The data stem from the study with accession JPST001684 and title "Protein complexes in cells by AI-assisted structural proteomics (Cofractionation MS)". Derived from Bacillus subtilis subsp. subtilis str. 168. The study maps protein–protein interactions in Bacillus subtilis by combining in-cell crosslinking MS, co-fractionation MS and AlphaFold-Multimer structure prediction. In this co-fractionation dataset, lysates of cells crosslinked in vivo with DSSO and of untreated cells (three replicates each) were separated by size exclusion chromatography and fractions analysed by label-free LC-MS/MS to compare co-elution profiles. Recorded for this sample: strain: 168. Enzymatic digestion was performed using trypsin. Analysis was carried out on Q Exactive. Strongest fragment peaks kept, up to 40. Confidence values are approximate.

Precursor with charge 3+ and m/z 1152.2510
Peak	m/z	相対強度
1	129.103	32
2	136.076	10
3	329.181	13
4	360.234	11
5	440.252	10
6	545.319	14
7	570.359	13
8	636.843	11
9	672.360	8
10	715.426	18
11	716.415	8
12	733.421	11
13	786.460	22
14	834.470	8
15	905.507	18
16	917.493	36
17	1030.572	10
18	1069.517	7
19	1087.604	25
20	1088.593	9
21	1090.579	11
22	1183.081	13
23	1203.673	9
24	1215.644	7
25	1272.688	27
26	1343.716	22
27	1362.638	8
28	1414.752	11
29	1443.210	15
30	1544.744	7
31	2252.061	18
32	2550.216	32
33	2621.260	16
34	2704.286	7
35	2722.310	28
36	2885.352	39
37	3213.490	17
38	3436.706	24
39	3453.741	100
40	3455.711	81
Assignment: KITNLYTAGQINGTSGYEEAAGQGIMAGINAGRK, probability 99%
Modified residues: none; Formula: C147H240N44O50S; Calculated mass: 3453.7311 Da; Mass error: +0.0 ppm; Share of listed intensity explained: 68%; Backbone bonds with an ion: 18 of 33; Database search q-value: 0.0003; Protein match: tRNA uridine 5-carboxymethylaminomethyl modification enzyme MnmG (mnmG, P25812); Residues: 361-394; Neutral mass: 3453.731 Da; Order not fixed by the main ion series: K1-L5, G9-Q10, G13-E19, G28-I29, N30-A31, G32-K34
Assigned peaks: y1-H2O at 129.10, imm(Y) at 136.08, internal-ITN at 329.18, y3 at 360.23, b4-NH3 at 440.25, y5 at 545.32, b5 at 570.36, y13++ at 636.84, y14++ at 672.36, y7 at 715.43, b6 at 733.42, y8 at 786.46, b7 at 834.47, b8 at 905.51, y9 at 917.49, y10 at 1030.57, y22++ at 1069.52, y11 at 1087.60, b10 at 1090.58, y24++ at 1183.08, b11 at 1203.67, y12 at 1215.64, y13 at 1272.69, y14 at 1343.72, y15 at 1414.75, y29++ at 1443.21, y23 at 2252.06, y26 at 2550.22, y27 at 2621.26, y28-H2O at 2704.29, y28 at 2722.31, y29 at 2885.35